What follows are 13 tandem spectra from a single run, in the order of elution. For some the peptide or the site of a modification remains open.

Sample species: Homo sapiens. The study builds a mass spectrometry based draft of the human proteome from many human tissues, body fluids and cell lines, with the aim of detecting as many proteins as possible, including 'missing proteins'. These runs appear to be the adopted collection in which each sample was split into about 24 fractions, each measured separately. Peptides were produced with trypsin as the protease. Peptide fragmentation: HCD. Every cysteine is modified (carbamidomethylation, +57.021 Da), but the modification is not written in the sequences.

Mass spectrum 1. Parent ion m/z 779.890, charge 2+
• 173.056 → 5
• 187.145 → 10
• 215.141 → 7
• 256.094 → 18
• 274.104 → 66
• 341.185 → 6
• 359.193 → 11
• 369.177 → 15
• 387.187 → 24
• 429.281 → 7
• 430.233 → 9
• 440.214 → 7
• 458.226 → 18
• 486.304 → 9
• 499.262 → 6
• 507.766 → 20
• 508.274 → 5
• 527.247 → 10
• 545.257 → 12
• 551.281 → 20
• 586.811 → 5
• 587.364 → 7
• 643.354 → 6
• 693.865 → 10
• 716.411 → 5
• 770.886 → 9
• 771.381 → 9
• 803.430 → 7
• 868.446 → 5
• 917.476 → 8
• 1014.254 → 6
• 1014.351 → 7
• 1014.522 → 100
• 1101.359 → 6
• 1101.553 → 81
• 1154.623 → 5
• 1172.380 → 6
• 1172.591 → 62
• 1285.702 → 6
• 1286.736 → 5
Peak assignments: y4 = 429.281, y5 +G = 486.304, y8 +SET = 803.430, y9 +N = 917.476, y10 +P = 1014.522, y10^2 = 507.766, y11 +S = 1101.553, y11^2 = 551.281, y12 +A = 1172.591, y14^2 +TL = 693.865, b2 +GD = 173.056, b3 +T = 274.104, b4 +L = 387.187, b5 +A = 458.226, b6 +S = 545.257, b3-H2O = 256.094, b4-H2O = 369.177, b5-H2O = 440.214, b6-H2O = 527.247, a4 = 359.193, a5 = 430.233, precursor-H2O^2 = 770.886, precursor-NH3^2 = 771.381, int. TL-CO = 187.145, int. TL = 215.141
Leading candidate: GDTLASPNSETGPGKK, probability 99%
Theoretical neutral mass: 1557.7635 Da
Cleavages seen: 9 of 15
Taxon: Homo sapiens

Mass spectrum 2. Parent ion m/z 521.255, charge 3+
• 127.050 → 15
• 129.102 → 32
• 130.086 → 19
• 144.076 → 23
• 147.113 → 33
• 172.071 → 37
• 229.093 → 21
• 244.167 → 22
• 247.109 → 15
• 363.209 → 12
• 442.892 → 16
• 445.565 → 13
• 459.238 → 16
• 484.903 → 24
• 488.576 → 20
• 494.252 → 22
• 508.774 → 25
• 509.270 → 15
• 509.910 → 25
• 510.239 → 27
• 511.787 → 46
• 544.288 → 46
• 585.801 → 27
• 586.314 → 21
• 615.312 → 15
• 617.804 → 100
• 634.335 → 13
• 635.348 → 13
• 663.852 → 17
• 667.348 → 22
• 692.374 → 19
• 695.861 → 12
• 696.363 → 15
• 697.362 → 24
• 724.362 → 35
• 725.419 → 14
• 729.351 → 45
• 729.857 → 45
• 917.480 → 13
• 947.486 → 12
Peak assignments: y1 +K = 147.113, y8^2 = 459.238, y9^2 +V = 508.774, y10^2 +A = 544.288, y11^2 +M[+15.9949] = 617.804, y12^2 +V = 667.348, y13^2 +G = 695.861, y14^2 +G = 724.362, b2 +NG = 172.071, b3 +G = 229.093, y1-H2O = 129.102, y1-NH3 = 130.086, y13-CH4SO^2 = 663.852, a2 = 144.076, y13^2 13C = 696.363
Leading candidate: NGGVM[+15.9949]AVGARHSFDK, probability 99%
Theoretical neutral mass: 1560.7467 Da
Cleavages seen: 8 of 14
Taxon: Homo sapiens

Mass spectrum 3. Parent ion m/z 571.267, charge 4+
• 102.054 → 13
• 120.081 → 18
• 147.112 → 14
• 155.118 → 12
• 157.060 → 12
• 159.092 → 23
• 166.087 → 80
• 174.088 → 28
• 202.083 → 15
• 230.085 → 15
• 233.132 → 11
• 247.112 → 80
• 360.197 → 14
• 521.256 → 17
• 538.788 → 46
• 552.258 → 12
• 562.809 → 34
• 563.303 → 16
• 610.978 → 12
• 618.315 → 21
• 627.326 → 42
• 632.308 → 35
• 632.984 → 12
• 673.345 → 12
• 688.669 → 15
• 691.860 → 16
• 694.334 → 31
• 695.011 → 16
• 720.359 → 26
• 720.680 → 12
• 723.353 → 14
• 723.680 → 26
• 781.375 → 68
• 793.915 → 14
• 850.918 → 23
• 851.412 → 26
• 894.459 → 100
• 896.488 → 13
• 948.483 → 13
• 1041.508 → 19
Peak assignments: y1 +K = 147.112, y9^2 = 562.809, y10^2 +E = 627.326, y12^2 +GE = 720.359, y14^2 +NF = 850.918, y16^3 +GH = 632.308, y17^3 +W = 694.334, y18^3 +S = 723.353, b2 +NS = 202.083, y10-H2O^2 = 618.315, a2 = 174.088, imm. E = 102.054, imm. F = 120.081, imm. W = 159.092, y14^2 13C = 851.412
Leading candidate: NSWGHNFGEEGYIRM[+15.9949]ARNK, probability 90%
Theoretical neutral mass: 2281.0447 Da
Cleavages seen: 8 of 18
Taxon: Homo sapiens

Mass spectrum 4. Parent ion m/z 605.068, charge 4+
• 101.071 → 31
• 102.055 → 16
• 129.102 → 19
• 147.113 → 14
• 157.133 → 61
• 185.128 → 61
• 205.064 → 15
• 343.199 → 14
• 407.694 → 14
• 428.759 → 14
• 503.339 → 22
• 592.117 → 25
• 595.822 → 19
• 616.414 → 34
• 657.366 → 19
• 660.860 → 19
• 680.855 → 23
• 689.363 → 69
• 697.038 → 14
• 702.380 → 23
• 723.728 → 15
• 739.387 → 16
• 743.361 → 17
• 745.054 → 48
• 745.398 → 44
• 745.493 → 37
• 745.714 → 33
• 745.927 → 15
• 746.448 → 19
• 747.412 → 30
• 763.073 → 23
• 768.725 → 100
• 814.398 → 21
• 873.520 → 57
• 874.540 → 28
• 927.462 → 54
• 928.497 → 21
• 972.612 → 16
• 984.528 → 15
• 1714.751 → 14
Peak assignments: y1 +K = 147.113, y4 +SLR = 503.339, y5 +L = 616.414, y7 +QE = 873.520, y11^2 = 660.860, y12^2 +G = 689.363, y20^3 = 745.054, y21^3 +A = 768.725, b2 +IA = 185.128, b9 = 927.462, y1-H2O = 129.102, y12-CH4SO^2 = 657.366, y12-NH3^2 = 680.855, a2 = 157.133, int. GM[+15.9949] = 205.064, imm. Q = 101.071, imm. E = 102.055
Leading candidate: IAQGRGSQELGM[+15.9949]SNVQELSLRK, probability 90%
Theoretical neutral mass: 2416.2493 Da
Cleavages seen: 9 of 21
Taxon: Homo sapiens

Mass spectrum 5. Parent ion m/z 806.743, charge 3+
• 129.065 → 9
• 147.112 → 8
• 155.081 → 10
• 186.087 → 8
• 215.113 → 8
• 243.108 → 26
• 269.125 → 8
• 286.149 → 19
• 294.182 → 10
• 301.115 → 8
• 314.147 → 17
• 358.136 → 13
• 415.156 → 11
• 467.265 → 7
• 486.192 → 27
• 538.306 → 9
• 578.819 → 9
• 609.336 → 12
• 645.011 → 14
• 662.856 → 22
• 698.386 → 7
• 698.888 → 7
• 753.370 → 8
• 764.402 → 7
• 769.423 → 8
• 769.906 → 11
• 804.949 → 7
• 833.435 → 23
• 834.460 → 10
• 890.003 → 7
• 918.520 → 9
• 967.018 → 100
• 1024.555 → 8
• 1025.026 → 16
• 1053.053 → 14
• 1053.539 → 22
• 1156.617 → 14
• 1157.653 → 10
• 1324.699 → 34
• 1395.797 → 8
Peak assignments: y1 +K = 147.112, y2 +F = 294.182, y9 = 1156.617, y9^2 = 578.819, y11 +PA = 1324.699, y11^2 = 662.856, y12^2 +A = 698.386, y14^2 +AA = 769.423, y16^2 +GA = 833.435, y19^2 +PGL = 967.018, y21^2 +GD = 1053.053, b2 +AG = 129.065, b3 +G = 186.087, b4 +G = 243.108, b5 +A = 314.147, b7 +GD = 486.192, a4 = 215.113, a5 = 286.149, int. PG = 155.081, int. GAGD = 301.115, int. PGLGAA = 467.265, y12^2 13C = 698.888
Leading candidate: AGGGAGDPGLGAAAAPAPETREHLFK, probability 90%
Theoretical neutral mass: 2417.2088 Da
Cleavages seen: 12 of 25
Taxon: Homo sapiens

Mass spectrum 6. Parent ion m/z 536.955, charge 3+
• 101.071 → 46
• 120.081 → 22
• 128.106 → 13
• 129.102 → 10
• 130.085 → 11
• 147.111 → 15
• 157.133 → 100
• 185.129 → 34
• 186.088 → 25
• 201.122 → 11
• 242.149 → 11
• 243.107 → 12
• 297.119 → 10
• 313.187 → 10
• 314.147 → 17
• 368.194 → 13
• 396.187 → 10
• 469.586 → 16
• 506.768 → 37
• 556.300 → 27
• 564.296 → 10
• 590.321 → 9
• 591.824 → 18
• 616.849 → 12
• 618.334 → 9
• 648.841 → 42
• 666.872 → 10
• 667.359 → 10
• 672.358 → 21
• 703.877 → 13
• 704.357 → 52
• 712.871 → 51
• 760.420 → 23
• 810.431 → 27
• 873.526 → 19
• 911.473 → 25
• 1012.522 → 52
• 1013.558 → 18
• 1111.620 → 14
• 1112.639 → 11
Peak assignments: y1 +K = 147.111, y4 +NRM[+15.9949] = 564.296, y6 +FV = 810.431, y7 +T = 911.473, y8 +T = 1012.522, y8^2 = 506.768, y9^2 +V = 556.300, y10^2 +A = 591.824, y11^2 +N = 648.841, y12^2 +Q = 712.871, b2 +AL = 185.129, b3 +Q = 313.187, y1-H2O = 129.102, y1-NH3 = 130.085, y12-H2O^2 = 703.877, y12-NH3^2 = 704.357, y13-H2O^2 = 760.420, a2 = 157.133, int. NA = 186.088, int. VT = 201.122, int. LQ = 242.149, int. QN = 243.107, int. QNA = 314.147, imm. Q = 101.071, imm. F = 120.081
Leading candidate: ALQNAVTTFVNRM[+15.9949]K, probability 99%
Theoretical neutral mass: 1607.8454 Da
Cleavages seen: 9 of 13
Taxon: Homo sapiens

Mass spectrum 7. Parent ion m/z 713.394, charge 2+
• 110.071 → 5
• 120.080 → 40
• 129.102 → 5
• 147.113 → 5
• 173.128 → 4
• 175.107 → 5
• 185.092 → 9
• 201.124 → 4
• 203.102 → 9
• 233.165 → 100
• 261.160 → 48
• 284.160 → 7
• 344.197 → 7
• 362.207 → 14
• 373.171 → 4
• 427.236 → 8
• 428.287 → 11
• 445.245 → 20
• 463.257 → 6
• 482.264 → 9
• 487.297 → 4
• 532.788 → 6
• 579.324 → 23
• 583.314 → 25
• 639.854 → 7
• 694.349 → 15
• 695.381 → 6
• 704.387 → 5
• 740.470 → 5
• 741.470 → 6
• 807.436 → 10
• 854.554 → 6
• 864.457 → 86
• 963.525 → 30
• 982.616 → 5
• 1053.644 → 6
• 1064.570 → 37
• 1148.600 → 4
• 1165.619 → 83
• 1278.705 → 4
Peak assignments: y1 +K = 147.113, y4 +FRE = 579.324, y5 +D = 694.349, y6 +I = 807.436, y7 +G = 864.457, y8 +V = 963.525, y8^2 = 482.264, y9 +T = 1064.570, y9^2 = 532.788, y10 +T = 1165.619, y10^2 = 583.314, y11 +I = 1278.705, y11^2 = 639.854, b2 +FI = 261.160, b3 +T = 362.207, b4 +T = 463.257, y1-H2O = 129.102, y10-NH3 = 1148.600, b3-H2O = 344.197, b4-H2O = 445.245, a2 = 233.165, precursor-H2O^2 = 704.387, int. TV-CO = 173.128, int. TT-CO = 175.107, int. TT-H2O = 185.092, int. TV = 201.124, int. TT = 203.102, imm. F = 120.080
Leading candidate: FITTVGIDFREK, probability 99%
Theoretical neutral mass: 1424.7664 Da
Cleavages seen: 9 of 11

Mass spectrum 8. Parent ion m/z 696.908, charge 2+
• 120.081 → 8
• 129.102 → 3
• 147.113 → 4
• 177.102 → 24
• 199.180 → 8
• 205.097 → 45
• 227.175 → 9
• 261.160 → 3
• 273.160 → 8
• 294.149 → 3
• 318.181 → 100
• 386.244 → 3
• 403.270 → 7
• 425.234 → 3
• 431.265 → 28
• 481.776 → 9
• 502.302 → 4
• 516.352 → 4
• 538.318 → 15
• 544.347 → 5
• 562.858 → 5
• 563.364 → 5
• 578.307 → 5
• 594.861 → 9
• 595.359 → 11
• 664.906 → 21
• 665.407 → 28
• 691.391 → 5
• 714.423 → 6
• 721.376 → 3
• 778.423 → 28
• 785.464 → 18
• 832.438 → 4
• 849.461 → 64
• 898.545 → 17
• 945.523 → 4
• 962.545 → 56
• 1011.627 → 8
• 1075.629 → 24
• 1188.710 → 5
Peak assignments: y1 +K = 147.113, y2 +M[+15.9949] = 294.149, y4 +RQ = 578.307, y5 +L = 691.391, y6 +S = 778.423, y7 +A = 849.461, y7^2 = 425.234, y8 +L = 962.545, y8^2 = 481.776, y9 +L = 1075.629, y9^2 = 538.318, y10 +L = 1188.710, y10^2 = 594.861, b2 +GF = 205.097, b3 +L = 318.181, b4 +L = 431.265, b5 +L = 544.347, y1-H2O = 129.102, y6-CH4SO = 714.423, y7-CH4SO = 785.464, y7-NH3 = 832.438, y8-CH4SO = 898.545, y8-NH3 = 945.523, y9-CH4SO = 1011.627, y10-CH4SO^2 = 562.858, a2 = 177.102, a4 = 403.270, a5 = 516.352, precursor-CH4SO^2 = 664.906, int. LL-CO = 199.180, int. LL = 227.175, int. FL = 261.160, imm. F = 120.081, y10-CH4SO^2 13C = 563.364, y10^2 13C = 595.359, precursor-CH4SO^2 13C = 665.407
Leading candidate: GFLLLASLRQM[+15.9949]K, probability 99%
Theoretical neutral mass: 1391.7959 Da
Cleavages seen: 9 of 11
Taxon: Homo sapiens

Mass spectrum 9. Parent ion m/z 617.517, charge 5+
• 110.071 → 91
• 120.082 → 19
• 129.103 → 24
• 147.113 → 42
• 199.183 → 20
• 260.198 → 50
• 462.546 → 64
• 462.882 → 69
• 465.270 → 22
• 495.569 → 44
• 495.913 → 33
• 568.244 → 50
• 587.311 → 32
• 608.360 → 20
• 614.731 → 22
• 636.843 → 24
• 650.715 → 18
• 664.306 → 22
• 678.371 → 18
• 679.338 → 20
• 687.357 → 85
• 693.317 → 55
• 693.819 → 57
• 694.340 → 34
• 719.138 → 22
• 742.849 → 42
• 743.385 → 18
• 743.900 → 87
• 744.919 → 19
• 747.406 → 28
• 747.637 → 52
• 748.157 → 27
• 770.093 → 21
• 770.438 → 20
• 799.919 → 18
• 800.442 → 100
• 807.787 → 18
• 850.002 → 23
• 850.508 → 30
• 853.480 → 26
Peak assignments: y1 +K = 147.113, y2 +I = 260.198, y8^2 = 465.270, y12^2 = 687.357, y13^2 +I = 743.900, y14^2 +L = 800.442, b9^2 = 568.244, b11^2 +LH = 693.317, b11^3 = 462.546, b12^2 +V = 742.849, b12^3 = 495.569, y1-H2O = 129.103, imm. H = 110.071, b11^3 13C = 462.882, b11^2 13C = 693.819
Leading candidate: PNWEHLNEDLHVLITVEDAQNRAEIK, probability 90%
Theoretical neutral mass: 3082.5472 Da
Cleavages seen: 8 of 25
Taxon: Homo sapiens

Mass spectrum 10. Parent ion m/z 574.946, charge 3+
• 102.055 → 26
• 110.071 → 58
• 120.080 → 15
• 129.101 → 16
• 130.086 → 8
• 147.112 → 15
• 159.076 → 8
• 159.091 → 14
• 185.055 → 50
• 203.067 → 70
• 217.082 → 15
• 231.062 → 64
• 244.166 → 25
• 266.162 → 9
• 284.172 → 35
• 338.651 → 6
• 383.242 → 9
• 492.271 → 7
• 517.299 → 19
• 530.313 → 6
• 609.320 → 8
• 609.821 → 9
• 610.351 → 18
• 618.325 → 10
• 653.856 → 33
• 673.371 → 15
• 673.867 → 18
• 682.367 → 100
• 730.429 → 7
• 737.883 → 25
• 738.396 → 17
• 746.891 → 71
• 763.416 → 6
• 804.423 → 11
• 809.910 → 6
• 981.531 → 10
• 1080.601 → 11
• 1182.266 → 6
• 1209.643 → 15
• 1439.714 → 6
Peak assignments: y1 +K = 147.112, y2 +H = 284.172, y3 +V = 383.242, y4 +F = 530.313, y6 +SL = 730.429, y8^2 +FR = 517.299, y9^2 +W = 610.351, y10^2 +S = 653.856, y11^2 +G = 682.367, y12^2 +E = 746.891, b2 +DN[+0.9840] = 231.062, y1-H2O = 129.101, y1-NH3 = 130.086, y2-H2O = 266.162, y11-H2O^2 = 673.371, y11-NH3^2 = 673.867, y12-H2O^2 = 737.883, a2 = 203.067, imm. E = 102.055, imm. H = 110.071, imm. F = 120.080, imm. W = 159.091
Leading candidate: DN[+0.9840]EGSWFRSLFVHK, probability 99%
Theoretical neutral mass: 1721.8162 Da
Cleavages seen: 10 of 13
Taxon: Homo sapiens

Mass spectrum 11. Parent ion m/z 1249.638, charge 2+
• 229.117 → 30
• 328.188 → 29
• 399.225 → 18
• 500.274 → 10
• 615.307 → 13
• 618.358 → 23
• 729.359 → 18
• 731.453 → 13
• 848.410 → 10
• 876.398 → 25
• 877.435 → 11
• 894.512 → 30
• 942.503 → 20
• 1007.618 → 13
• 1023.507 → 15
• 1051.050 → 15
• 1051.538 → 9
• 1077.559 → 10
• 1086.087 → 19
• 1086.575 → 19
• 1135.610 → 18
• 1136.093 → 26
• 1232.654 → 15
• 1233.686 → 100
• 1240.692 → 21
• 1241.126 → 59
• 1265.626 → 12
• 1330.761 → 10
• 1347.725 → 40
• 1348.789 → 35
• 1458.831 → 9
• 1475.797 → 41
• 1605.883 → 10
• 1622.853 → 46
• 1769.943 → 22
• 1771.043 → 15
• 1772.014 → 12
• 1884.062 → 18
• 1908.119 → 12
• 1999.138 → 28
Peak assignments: y5 = 618.358, y6 +I = 731.453, y7 +Y = 894.512, y10 +PEL = 1233.686, y11 +N = 1347.725, y12 +Q = 1475.797, y13 +F = 1622.853, y14 +F = 1769.943, y15^2 +N = 942.503, b2 +LD = 229.117, b3 +V = 328.188, b4 +A = 399.225, b5 +T = 500.274, b6 +D = 615.307, b8 +NF = 876.398, precursor-NH3^2 = 1241.126
Leading candidate: LDVATDNFFQNPELYIRESVK, probability 99%
Theoretical neutral mass: 2497.2489 Da
Cleavages seen: 13 of 20
Taxon: Homo sapiens

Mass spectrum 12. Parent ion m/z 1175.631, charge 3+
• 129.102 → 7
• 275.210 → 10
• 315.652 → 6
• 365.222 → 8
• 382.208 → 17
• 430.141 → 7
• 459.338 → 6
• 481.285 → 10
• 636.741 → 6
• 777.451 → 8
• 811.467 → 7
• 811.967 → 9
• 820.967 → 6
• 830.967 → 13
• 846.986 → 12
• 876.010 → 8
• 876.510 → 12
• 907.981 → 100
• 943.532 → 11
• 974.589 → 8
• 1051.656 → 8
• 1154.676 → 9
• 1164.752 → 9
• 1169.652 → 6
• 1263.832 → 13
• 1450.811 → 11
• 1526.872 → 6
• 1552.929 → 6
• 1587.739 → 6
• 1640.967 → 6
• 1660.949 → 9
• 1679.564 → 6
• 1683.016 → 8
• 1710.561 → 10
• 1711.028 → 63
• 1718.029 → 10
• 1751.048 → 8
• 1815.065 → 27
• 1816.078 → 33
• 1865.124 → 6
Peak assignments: y2 +KK = 275.210, y17^2 = 907.981, b4 = 382.208, b5 +V = 481.285, y1-H2O = 129.102
Leading candidate: APNVVVTRLTLVCESAPGPITM[+15.9949]DLTGDLEALKK, probability 60%

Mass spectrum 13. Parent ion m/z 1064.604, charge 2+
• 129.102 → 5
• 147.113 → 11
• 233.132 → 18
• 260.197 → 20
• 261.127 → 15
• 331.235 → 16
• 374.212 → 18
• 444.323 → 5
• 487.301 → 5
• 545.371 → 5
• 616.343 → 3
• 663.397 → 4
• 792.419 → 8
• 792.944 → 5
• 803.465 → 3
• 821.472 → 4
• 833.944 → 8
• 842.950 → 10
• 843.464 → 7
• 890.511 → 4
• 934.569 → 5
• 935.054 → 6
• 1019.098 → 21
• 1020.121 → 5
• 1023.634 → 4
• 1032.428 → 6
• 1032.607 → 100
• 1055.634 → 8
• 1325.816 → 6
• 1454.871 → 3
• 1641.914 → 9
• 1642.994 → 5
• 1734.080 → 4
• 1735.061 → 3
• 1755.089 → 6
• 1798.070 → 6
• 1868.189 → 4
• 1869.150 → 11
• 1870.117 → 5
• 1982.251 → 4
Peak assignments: y1 +K = 147.113, y2 +L = 260.197, y3 +A = 331.235, y4 +L = 444.323, y5 +T = 545.371, y7 +EE = 803.465, y14 = 1641.914, y14^2 = 821.472, b2 +M[+15.9949]I = 261.127, b3 +L = 374.212, b4 +L = 487.301, b5 +E = 616.343, b11^2 = 663.397, b13^2 +EE = 792.419, b14^2 +T = 842.950, y1-H2O = 129.102, b14-H2O^2 = 833.944, a2 = 233.132, precursor-CH4SO^2 = 1032.607
Leading candidate: M[+15.9949]ILLEVNNRIIEETLALK, probability 99%
Theoretical neutral mass: 2127.1973 Da
Cleavages seen: 10 of 17
Taxon: Homo sapiens